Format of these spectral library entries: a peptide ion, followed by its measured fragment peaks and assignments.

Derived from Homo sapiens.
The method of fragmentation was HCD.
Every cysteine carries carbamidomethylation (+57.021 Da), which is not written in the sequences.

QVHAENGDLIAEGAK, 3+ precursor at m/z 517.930
110.0720:120 immonium H
129.1026:199 y1-H2O
130.0867:105 y1-NH3
147.1131:192 y1
149.0453:36
157.1338:45 internal-IA-CO
158.0930:13
172.0721:34 internal-NG
173.0923:42 internal-AE-CO
175.1193:159
177.1234:39
182.1295:29
183.1137:51
185.1292:49 internal-IA
199.1808:125 internal-LI-CO
200.1399:47 a2
201.0875:92 internal-AE
201.1239:66 y2-NH3
209.1039:89 internal-HA
210.1240:43 b2-H2O
218.1501:81 y2
227.1031:30
227.1759:47 internal-LI
228.1789:50
237.1351:16 internal-VH
240.1351:42
258.1087:185 internal-AEG
272.1796:37
273.1818:57
274.1361:13 b5-H2O 2+
275.1719:447 y3
281.0519:85
290.1462:66
299.0625:207
300.1333:26
301.1506:93
320.1349:41 internal-HAE-H2O
320.1732:26
322.6440:14
328.6427:29
329.1441:94 internal-AEGA
331.1569:37 b6-H2O 2+
331.6530:15 b6-NH3 2+
336.1667:15
337.1533:13
338.1471:32 internal-HAE
344.9775:34
347.1837:106 b3-H2O
348.1650:147 b3-NH3
351.6500:14
353.1823:14
359.0282:14
359.6693:14 b7-H2O 2+
360.1621:35 b7-NH3 2+
365.1926:44 b3
369.6932:30
377.1506:33
386.1570:13
386.2039:120 y4-H2O
391.2108:34
404.2152:214 y4
408.6696:39
414.2372:30
415.0380:25
417.1801:53 b8-H2O 2+
418.2230:55 b4-H2O
419.2054:101 b4-NH3
440.2158:23
442.2258:30
457.2393:34 y5-H2O
465.2087:14
475.2521:999 y5
500.2834:37
500.3545:60
547.2634:30 b5-H2O
548.2494:94 b5-NH3
565.2755:38 b5
570.3253:14 y6-H2O
588.3366:585 y6
607.2112:30
624.2374:64
661.3090:25 b6-H2O
662.2903:59 b6-NH3
679.3159:14 b6
698.3823:13
701.3040:13
701.4203:157 y7
702.3027:20
719.3148:43 b7-NH3
736.3390:24 b7
737.3305:26
816.3212:46
816.4658:13
817.3110:45
833.3582:111 b8-H2O
834.3439:182 b8-NH3
851.3651:103 b8
946.4430:24 b9-H2O
947.4305:43 b9-NH3
964.4418:67 b9
Estimated confidence: 0.99